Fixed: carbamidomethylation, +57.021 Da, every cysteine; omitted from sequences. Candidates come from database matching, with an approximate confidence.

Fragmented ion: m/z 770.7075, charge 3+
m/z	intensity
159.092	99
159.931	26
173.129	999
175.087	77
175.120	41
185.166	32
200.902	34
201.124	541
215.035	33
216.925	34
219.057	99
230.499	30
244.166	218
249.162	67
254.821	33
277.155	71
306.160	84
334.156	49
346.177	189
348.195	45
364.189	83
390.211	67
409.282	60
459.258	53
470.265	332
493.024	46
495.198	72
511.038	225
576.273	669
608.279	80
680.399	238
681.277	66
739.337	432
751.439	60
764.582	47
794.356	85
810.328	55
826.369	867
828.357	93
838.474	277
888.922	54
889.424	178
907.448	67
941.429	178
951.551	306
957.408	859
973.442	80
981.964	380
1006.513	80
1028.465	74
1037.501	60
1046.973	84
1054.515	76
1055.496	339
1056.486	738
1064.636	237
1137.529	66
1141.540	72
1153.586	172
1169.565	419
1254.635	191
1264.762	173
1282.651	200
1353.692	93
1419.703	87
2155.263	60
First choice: SLFWENNHLLVMSYGENTR
Estimated confidence: confident
Mods: none; Formula: C103H152N28O31S; Calculated mass: 2309.0899 Da; Intensity explained: 63%; Bond coverage: 13 of 18; Protein match: ADP-ribosyl cyclase/cyclic ADP-ribose hydrolase 2 (Bst1, Q64277); Location: 99-117; Order not shown by the fragments: S1-L2, E5-N7, G15-E16, N17-T18
What each peak is: 173.129 = a2, 826.369 = y7, 957.408 = y8, 1056.486 = y9, 576.273 = y5, 201.124 = b2, 739.337 = y6, 1169.565 = y10, 981.964 = y16^2, 1055.496 = y17^2, 1282.651 = y11, 1254.635 = b10, 159.092 = immonium W, 1353.692 = b11, 1419.703 = y12, 306.160 = int(FW-28), 1046.973 = y17-17^2, 973.442 = y16-17^2, 1028.465 = b8, 495.198 = int(ENNH), 1141.540 = b9, 390.211 = y3, 888.922 = y15^2, 334.156 = int(FW), 348.195 = b3, 175.120 = y1

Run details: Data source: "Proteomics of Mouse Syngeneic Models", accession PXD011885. Organism of origin: Mus musculus. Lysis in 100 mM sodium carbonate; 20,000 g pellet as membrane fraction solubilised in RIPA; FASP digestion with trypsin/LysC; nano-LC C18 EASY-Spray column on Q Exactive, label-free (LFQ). Recorded for this sample: strain: RENCA; tumor type: renal cancer; extract: membrane-enriched fraction. The digest was prepared with trypsin. The instrument in this experiment was Q Exactive; ions were fragmented by HCD.